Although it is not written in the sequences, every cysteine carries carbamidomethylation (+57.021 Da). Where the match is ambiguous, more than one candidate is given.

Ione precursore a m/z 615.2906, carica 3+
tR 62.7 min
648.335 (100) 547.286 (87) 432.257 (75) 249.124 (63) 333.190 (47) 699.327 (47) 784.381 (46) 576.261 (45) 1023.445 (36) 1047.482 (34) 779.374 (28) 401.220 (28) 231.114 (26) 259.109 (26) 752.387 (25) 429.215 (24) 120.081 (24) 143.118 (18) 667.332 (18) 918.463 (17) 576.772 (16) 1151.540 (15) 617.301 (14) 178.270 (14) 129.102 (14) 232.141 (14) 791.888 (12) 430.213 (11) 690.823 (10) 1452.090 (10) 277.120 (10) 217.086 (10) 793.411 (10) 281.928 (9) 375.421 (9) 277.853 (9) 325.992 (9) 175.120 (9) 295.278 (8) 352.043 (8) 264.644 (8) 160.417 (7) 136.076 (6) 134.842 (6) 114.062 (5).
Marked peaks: [(175.120, "y1"), (232.141, "y2"), (333.190, "y3"), (432.257, "y4"), (547.286, "y5"), (648.335, "y6"), (779.374, "y7"), (1023.445, "y9"), (1151.540, "y10"), (699.327, "y12(2+)"), (784.381, "y14(2+)"), (277.120, "b2"), (617.301, "y11-17(2+)"), (667.332, "y12-64(2+)"), (259.109, "b2-18"), (429.215, "b4-18"), (1047.482, "b9-18"), (249.124, "a2"), (120.081, "imm(F)")]
Suggested sequence: EFGIM(+15.99)VKDEMTDVTGR (prob. 0.99)
Monoisotopic mass: 1842.8492 Da
Bond coverage: 11 of 15
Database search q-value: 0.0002
Source protein: Protein argonaute-2 (AGO2, Q9UKV8)
Neutral mass: 1842.850 Da

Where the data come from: Organism: Homo sapiens. Conditions of this sample: strain: RPMI8226; material: myeloma cell line immunoprecipitate; genotype: transfected with HA-EZH2 plasmid; treatment: anti-HA immunoprecipitation (bait HA-EZH2); extract: anti-HA immunoprecipitate, SDS-PAGE gel band, trypsin digest. The sample was digested using trypsin. The mass spectrometer used was LTQ Orbitrap, with HCD as the fragmentation method.